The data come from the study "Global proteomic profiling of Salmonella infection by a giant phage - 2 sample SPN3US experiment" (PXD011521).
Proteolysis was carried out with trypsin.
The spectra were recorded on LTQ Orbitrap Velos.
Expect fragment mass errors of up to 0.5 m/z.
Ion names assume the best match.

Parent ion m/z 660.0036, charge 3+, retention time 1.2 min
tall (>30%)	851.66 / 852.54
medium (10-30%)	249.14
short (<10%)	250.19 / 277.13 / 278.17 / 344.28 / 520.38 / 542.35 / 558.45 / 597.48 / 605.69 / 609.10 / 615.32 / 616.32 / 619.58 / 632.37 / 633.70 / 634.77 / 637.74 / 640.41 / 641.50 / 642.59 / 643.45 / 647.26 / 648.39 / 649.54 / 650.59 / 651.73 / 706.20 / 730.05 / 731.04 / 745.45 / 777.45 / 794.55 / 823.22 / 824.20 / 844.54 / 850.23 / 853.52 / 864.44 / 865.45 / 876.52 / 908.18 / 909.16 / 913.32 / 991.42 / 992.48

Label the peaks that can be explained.
y10++ 609.10, y12++ +EL 730.05, y14++ +GE 823.22, y15++ +G 851.66, y16++ +L 908.18, b2 +YL 277.13, b6 649.54, a2 249.14

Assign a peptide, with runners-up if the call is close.
YLGGEELTEEEIKQALR (confidence 0.99)

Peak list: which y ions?
y10, y12, y14, y15 and y16.

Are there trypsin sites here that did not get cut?
The number of missed sites is 1: after K13.

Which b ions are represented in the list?
b2 and b6.